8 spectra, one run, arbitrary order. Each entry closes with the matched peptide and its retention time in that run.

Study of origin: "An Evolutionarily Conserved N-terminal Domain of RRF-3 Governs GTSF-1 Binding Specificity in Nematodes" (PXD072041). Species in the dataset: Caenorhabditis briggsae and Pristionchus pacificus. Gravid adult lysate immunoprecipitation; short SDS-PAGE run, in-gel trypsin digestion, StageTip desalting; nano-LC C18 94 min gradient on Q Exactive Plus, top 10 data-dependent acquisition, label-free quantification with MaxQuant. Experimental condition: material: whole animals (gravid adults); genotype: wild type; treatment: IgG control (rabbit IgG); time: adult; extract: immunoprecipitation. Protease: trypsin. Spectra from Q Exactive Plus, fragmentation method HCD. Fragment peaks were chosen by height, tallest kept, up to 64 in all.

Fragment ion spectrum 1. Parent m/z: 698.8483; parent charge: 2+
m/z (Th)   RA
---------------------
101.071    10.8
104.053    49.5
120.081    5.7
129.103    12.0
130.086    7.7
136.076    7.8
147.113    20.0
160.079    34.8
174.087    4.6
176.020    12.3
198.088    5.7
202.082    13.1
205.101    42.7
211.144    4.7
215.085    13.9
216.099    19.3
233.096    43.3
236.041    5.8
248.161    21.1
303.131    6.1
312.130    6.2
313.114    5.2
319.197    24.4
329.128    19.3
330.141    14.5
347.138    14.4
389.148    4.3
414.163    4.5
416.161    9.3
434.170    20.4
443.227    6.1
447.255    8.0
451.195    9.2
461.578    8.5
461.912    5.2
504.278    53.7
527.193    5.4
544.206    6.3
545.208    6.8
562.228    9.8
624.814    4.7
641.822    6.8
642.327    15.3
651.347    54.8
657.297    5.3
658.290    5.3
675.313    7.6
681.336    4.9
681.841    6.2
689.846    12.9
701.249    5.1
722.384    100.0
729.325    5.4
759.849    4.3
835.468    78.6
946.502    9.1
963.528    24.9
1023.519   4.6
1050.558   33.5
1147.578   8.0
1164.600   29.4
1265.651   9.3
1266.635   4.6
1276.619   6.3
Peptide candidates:
* MTNSQLAFGQATK - 99%
Fragment assignments: imm Q 101.071, imm M 104.053, imm F 120.081, y1-H2O 129.103, y1-NH3 130.086, y1 147.113, int NS-CO 174.087, int TN-H2O 198.088, int NS 202.082, a2 205.101, b2-H2O 215.085, int TN 216.099, b2 233.096, y2 248.161, int TNS 303.131, int NSQ-H2O 312.130, y3 319.197, b3-H2O 329.128, int NSQ 330.141, b3 347.138, b4-H2O 416.161, b4 434.170, int NSQL 443.227, y4 447.255, y5 504.278, b5-NH3 545.208, b5 562.228, y12-NH3++ 624.814, y6 651.347, b6-H2O 657.297, b6-NH3 658.290, b6 675.313, prec-H2O++ 689.846, y7 722.384, b7-NH3 729.325, y8 835.468, y9-NH3 946.502, y9 963.528, y10 1050.558, y11-NH3 1147.578, y11 1164.600, y12 1265.651
Elution time: 53.5 minutes

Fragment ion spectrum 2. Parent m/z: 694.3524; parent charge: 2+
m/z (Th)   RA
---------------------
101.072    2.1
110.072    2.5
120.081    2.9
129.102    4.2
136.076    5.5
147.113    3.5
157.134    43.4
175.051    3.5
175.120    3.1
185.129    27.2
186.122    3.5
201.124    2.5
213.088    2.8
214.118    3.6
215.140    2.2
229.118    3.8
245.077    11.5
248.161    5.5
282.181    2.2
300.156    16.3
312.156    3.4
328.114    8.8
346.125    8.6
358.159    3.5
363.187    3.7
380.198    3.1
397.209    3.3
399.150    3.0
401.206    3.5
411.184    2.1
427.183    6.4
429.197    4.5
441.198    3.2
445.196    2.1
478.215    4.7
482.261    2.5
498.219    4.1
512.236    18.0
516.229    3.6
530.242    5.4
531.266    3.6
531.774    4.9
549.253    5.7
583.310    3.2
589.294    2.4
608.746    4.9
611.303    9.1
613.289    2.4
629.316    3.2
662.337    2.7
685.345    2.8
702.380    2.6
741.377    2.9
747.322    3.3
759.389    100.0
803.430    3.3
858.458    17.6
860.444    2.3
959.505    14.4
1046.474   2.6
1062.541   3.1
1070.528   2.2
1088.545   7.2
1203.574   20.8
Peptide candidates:
* ALDETVPLADDTK - 99%
Fragment assignments: y1-H2O 129.102, y1 147.113, a2 157.134, b2 185.129, int TV 201.124, int LD 229.118, int DE 245.077, y2 248.161, int PLA 282.181, b3 300.156, int DET-H2O 328.114, int DET 346.125, int LDE 358.159, y3 363.187, y7++ 380.198, int PLAD 397.209, a4 401.206, b4-H2O 411.184, b4 429.197, int DETV 445.196, y4 478.215, b5-H2O 512.236, b5 530.242, y5 549.253, b6-H2O 611.303, b6 629.316, y6 662.337, prec-H2O++ 685.345, y7-H2O 741.377, y7 759.389, y8 858.458, y9 959.505, y10-H2O 1070.528, y10 1088.545, y11 1203.574
Elution time: 63.5 minutes

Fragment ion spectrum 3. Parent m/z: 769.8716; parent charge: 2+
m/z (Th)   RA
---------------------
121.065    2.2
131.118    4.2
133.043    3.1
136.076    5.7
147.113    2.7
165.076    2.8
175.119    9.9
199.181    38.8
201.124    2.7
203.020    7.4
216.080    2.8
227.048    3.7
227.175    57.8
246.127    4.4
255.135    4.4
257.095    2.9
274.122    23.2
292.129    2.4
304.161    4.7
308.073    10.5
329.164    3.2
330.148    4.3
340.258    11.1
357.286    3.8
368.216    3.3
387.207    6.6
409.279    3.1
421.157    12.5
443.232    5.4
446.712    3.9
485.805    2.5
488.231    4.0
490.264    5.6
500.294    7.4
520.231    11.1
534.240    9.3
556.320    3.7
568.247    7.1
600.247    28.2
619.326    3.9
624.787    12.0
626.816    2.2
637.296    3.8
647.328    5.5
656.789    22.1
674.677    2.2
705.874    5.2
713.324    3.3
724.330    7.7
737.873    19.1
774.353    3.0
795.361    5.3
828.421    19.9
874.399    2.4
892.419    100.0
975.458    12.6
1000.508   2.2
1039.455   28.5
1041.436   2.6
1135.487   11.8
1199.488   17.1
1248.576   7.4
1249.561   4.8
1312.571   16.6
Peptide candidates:
* LILC[Carbamidomethyl]M[Oxidation]PASM[Oxidation]SVER - 99%
Fragment assignments: imm C(cam) 133.043, y1 175.119, a2 199.181, b2 227.175, int LC[Carbamidomethyl]-CO 246.127, int LC[Carbamidomethyl] 274.122, y2 304.161, int C[Carbamidomethyl]M[Oxidation] 308.073, b3 340.258, int ILC[Carbamidomethyl] 387.207, int LC[Carbamidomethyl]M[Oxidation] 421.157, y8++ 446.712, y9-CH4SO++ 488.231, y4 490.264, b4 500.294, y9++ 520.231, int ILC[Carbamidomethyl]M[Oxidation] 534.240, y10-CH4SO++ 568.247, y10++ 600.247, a5 619.326, y11-CH4SO++ 624.787, y5 637.296, b5 647.328, y11++ 656.789, y12++ 713.324, y6 724.330, prec-CH4SO++ 737.873, y7 795.361, y8-CH4SO 828.421, y8-H2O 874.399, y8 892.419, y9-CH4SO 975.458, y9 1039.455, y10-CH4SO 1135.487, y10 1199.488, y11-CH4SO 1248.576, y11 1312.571
Elution time: 60.2 minutes

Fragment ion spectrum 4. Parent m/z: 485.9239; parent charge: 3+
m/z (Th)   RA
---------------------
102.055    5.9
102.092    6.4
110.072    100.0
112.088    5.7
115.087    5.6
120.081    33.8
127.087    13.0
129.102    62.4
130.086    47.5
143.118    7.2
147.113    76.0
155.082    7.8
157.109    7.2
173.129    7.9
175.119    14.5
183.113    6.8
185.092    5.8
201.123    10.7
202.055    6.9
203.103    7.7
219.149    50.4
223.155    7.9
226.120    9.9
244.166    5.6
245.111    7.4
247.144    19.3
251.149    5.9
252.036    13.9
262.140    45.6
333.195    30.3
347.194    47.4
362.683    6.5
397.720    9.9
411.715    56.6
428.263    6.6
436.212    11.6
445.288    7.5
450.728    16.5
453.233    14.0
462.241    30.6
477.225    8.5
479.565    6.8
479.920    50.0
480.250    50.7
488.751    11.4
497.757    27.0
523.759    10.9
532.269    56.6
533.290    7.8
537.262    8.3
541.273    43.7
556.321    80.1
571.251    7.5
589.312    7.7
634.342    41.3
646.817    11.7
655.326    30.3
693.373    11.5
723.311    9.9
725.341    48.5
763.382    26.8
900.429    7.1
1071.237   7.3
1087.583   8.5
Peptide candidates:
* RLTGQHETASIDK - 99%
Fragment assignments: imm E 102.055, imm H 110.072, imm R-NH3 112.088, b2-NH3++ 127.087, y1-H2O 129.102, y1-NH3 130.086, y1 147.113, int SI-CO 173.129, int SI-H2O 183.113, int SI 201.123, y2-NH3 245.111, y2 262.140, b6++ 347.194, b7++ 411.715, b4 428.263, y8++ 450.728, b8-H2O++ 453.233, b8++ 462.241, prec-H2O+++ 479.920, prec-NH3+++ 480.250, b9-H2O++ 488.751, b9++ 497.757, b10-H2O++ 532.269, y5 533.290, b10++ 541.273, b5 556.321, y6 634.342, b12-NH3++ 646.817, b12++ 655.326, b6 693.373, y7 763.382
Elution time: 20.3 minutes

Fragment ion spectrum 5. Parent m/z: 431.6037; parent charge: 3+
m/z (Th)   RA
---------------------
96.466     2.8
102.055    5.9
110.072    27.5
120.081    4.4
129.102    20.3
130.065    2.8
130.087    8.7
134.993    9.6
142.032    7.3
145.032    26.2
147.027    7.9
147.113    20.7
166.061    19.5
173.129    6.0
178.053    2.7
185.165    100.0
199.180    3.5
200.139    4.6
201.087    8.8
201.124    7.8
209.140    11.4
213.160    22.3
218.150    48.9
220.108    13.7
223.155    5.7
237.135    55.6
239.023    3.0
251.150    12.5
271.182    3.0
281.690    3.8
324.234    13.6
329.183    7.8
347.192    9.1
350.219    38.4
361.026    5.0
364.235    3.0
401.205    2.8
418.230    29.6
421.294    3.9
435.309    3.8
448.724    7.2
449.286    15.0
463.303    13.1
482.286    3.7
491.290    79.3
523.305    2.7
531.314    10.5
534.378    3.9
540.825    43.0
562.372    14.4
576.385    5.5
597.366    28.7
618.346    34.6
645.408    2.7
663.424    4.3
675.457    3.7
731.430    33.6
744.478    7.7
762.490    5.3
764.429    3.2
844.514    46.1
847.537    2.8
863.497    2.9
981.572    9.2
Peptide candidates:
* VIVHLLSLAEAK - 99%
Fragment assignments: imm E 102.055, imm H 110.072, y1-H2O 129.102, y1-NH3 130.087, y1 147.113, a2 185.165, y2-H2O 200.139, int AE 201.087, y2-NH3 201.124, int VH-CO 209.140, b2 213.160, y2 218.150, int HL-CO 223.155, int VH 237.135, int HL 251.150, b5++ 281.690, y3-H2O 329.183, y3 347.192, int IVH 350.219, int HLL 364.235, y4-NH3 401.205, y4 418.230, a4 421.294, b4 449.286, int IVHL 463.303, y9-H2O++ 482.286, y9++ 491.290, y5 531.314, a5 534.378, y10++ 540.825, b5 562.372, y11++ 597.366, y6 618.346, b6 675.457, y7 731.430, b7-H2O 744.478, b7 762.490, y8 844.514, y9 981.572
Elution time: 78.4 minutes

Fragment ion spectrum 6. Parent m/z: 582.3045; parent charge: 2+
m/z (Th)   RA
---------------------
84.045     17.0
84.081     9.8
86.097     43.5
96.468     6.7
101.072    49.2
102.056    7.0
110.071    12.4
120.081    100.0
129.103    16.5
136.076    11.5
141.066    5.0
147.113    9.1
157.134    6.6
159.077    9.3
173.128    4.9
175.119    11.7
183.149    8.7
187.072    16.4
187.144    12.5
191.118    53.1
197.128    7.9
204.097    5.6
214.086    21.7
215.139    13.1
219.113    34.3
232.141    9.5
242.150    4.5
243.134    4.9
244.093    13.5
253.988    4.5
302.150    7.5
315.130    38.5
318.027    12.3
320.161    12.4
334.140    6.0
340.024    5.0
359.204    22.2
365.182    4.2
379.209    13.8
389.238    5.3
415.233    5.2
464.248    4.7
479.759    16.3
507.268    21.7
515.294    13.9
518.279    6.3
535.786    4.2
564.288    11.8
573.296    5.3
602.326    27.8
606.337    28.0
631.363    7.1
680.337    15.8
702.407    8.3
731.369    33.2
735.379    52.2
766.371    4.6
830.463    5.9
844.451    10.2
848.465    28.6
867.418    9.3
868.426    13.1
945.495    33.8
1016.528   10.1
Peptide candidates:
* FADQALELEK - 99%
Fragment assignments: imm E-H2O 84.045, imm K-NH3 84.081, imm L/I 86.097, imm Q 101.072, imm E 102.056, imm F 120.081, y1-H2O 129.103, y1 147.113, a2 191.118, b2 219.113, int ADQ 315.130, b3 334.140, y3 389.238, y8-H2O++ 464.248, y4 518.279, prec-H2O++ 573.296, y5 631.363, y6 702.407, y7 830.463, y8 945.495, y9 1016.528
Elution time: 64.1 minutes

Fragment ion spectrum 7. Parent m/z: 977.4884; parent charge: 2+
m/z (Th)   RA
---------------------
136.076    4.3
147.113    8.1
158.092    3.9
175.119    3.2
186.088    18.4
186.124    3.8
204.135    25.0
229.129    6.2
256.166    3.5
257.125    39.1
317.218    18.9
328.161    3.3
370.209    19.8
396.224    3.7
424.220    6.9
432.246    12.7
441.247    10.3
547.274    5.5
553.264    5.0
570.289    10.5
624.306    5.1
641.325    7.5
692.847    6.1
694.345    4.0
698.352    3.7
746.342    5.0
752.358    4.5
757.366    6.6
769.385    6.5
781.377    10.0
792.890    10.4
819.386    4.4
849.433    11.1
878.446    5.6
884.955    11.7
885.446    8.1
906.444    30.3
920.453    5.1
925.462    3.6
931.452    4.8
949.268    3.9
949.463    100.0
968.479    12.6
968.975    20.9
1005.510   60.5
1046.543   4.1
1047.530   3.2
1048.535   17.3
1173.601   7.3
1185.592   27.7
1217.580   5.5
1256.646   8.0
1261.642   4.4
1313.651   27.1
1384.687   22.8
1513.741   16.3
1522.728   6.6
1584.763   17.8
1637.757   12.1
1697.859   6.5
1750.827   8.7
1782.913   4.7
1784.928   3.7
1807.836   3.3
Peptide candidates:
* NAALAEAGAHVPASFDDLGK - 99%
Fragment assignments: y1 147.113, a2 158.092, b2 186.088, y2-H2O 186.124, y2 204.135, a3 229.129, int AAL 256.166, b3 257.125, y3 317.218, b4 370.209, b5-NH3 424.220, y4 432.246, b5 441.247, y5 547.274, b6-NH3 553.264, b6 570.289, b7-NH3 624.306, b7 641.325, y14++ 692.847, y6 694.345, b8 698.352, b9-NH3 752.358, y15++ 757.366, b9 769.385, y7 781.377, y16++ 792.890, b17++ 819.386, y17++ 849.433, a10 878.446, y18++ 884.955, b10 906.444, y9-H2O 931.452, y9 949.463, prec-H2O++ 968.479, prec-NH3++ 968.975, b11 1005.510, y10 1048.535, b13 1173.601, y11 1185.592, y13 1313.651, y14 1384.687, y15 1513.741, b16 1522.728, y16 1584.763, b17 1637.757, y17 1697.859, b18 1750.827
Elution time: 77.4 minutes

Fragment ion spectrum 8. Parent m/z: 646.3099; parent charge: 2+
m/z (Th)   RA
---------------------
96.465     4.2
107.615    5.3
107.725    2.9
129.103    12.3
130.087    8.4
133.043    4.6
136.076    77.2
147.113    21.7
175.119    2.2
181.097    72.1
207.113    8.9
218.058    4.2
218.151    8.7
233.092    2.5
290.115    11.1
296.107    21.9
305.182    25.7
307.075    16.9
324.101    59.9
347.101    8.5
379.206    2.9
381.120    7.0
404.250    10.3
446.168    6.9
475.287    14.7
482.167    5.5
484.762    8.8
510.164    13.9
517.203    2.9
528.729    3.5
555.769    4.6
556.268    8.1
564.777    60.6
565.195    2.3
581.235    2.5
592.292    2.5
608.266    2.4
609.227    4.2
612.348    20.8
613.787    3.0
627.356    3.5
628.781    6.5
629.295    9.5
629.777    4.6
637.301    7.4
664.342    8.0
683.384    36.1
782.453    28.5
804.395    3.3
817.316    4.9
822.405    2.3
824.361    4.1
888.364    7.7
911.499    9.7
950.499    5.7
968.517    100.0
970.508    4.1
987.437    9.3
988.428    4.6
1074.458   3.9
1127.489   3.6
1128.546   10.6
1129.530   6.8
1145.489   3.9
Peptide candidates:
* YC[Carbamidomethyl]GEVAHAVSAK - 99%
Fragment assignments: y1-H2O 129.103, y1-NH3 130.087, imm C(cam) 133.043, imm Y 136.076, y1 147.113, int C[Carbamidomethyl]G 218.058, y2 218.151, a2 296.107, y3 305.182, b2 324.101, int C[Carbamidomethyl]GE 347.101, int VAHA 379.206, b3 381.120, y4 404.250, int C[Carbamidomethyl]GEV 446.168, y5 475.287, a4 482.167, y10++ 484.762, b4 510.164, b10-H2O++ 528.729, y11-H2O++ 555.769, y11-NH3++ 556.268, y11++ 564.777, y6 612.348, prec-H2O++ 637.301, y7 683.384, y8 782.453, b8 888.364, y9 911.499, y10-H2O 950.499, y10 968.517, b9 987.437, b10 1074.458, b11-H2O 1127.489, y11 1128.546
Elution time: 31.0 minutes